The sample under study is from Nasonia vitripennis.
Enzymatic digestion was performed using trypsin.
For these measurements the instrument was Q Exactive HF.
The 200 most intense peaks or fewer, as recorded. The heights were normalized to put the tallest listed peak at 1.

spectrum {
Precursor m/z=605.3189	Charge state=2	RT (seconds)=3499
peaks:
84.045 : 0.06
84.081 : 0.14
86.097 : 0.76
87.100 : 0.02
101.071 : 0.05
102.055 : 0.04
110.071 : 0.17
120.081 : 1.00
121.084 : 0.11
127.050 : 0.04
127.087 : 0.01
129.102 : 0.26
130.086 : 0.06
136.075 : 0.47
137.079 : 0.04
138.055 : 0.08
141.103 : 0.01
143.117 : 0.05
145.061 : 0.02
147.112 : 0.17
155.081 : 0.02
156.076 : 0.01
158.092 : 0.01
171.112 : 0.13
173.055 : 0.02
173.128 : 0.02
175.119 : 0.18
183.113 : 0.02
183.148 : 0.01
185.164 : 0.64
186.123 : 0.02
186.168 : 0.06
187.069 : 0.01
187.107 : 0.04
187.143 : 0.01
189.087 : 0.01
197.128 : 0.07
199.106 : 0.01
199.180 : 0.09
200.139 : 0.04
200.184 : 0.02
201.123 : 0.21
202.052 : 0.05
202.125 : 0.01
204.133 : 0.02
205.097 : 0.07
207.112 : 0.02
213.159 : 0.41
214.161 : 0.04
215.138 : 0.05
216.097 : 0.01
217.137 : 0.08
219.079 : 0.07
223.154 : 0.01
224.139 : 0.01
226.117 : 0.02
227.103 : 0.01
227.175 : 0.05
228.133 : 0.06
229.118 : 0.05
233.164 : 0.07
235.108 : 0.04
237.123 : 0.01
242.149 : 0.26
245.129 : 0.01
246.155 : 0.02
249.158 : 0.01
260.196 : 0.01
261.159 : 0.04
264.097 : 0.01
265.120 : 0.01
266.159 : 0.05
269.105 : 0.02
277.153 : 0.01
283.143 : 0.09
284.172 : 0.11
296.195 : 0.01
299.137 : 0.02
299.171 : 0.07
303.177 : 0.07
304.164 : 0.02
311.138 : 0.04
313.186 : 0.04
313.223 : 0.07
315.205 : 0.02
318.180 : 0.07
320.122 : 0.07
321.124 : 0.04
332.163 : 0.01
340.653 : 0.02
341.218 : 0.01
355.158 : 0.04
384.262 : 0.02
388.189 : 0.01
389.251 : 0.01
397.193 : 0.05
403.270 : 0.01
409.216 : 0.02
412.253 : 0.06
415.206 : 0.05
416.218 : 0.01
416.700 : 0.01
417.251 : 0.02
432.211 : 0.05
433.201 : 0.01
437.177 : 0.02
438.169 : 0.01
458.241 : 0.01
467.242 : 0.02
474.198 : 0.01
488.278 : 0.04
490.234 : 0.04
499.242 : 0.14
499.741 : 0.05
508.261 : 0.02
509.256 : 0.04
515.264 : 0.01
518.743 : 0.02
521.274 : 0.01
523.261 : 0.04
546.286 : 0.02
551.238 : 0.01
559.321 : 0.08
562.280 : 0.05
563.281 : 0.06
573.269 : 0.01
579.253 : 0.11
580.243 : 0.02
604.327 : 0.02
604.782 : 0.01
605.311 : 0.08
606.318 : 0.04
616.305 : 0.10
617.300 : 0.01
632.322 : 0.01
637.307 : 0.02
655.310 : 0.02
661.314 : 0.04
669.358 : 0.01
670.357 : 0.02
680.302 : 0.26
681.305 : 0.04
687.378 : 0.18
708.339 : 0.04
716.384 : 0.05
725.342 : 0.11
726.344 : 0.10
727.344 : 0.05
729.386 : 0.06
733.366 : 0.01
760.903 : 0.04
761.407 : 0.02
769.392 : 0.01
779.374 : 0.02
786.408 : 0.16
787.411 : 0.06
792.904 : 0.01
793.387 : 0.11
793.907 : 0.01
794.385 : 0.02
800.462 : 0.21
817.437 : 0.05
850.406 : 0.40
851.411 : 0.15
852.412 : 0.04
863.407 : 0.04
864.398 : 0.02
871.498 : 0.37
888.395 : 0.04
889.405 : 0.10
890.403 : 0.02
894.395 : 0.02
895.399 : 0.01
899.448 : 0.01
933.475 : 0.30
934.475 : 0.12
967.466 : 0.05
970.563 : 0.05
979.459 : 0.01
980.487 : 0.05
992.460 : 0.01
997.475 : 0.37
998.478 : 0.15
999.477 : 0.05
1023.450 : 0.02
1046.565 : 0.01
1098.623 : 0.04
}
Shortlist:
- VLFGLTM[Oxidation]EQR (prob. 99%)
Modifications: oxidation on M7
Formula: C53H88N14O16S
Monoisotopic mass: 1208.6223 Da
Backbone bonds with an ion: 7 of 9
Protein match: Bifunctional purine biosynthesis protein ATIC (100116524, A0A7M7IVY6)
Residues: 381-390
Protein's organism: Nasonia vitripennis
Observed mass: 1208.623 Da
Ion assignments: imm(E-H2O) 84.045, imm(L/I) 86.097, imm(L/I) isotope 87.100, imm(Q) 101.071, imm(E) 102.055, imm(F) 120.081, imm(F) isotope 121.084, internal GL-CO 143.117, y1-NH3 158.092, internal GL 171.112, y1 175.119, a2 185.164, a2 isotope 186.168, internal LT-CO 187.143, internal LT-H2O 197.128, internal FG 205.097, b2 213.159, b2 isotope 214.161, internal LT 215.138, internal LF-CO 233.164, internal LF 261.159, y2 303.177, internal LFG 318.180, y5²⁺ 340.653, y6-H2O²⁺ 388.189, a4 389.251, y6²⁺ 397.193, y7-H2O²⁺ 416.700, b4 417.251, y8-CH4SO²⁺ 467.242, y8-H2O²⁺ 490.234, y8²⁺ 499.242, y8²⁺ isotope 499.741, y4 579.253, y5-CH4SO 616.305, y5 680.302, y5 isotope 681.305, y6-CH4SO 729.386, y7-CH4SO 786.408, y7-CH4SO isotope 787.411, y6 793.387, y6 isotope 794.385, y7 850.406, y7 isotope 851.411, y7 2nd isotope 852.412, y8-CH4SO 933.475, y8-CH4SO isotope 934.475, y8-H2O 979.459, y8 997.475, y8 isotope 998.478, y8 2nd isotope 999.477, y9-CH4SO 1046.565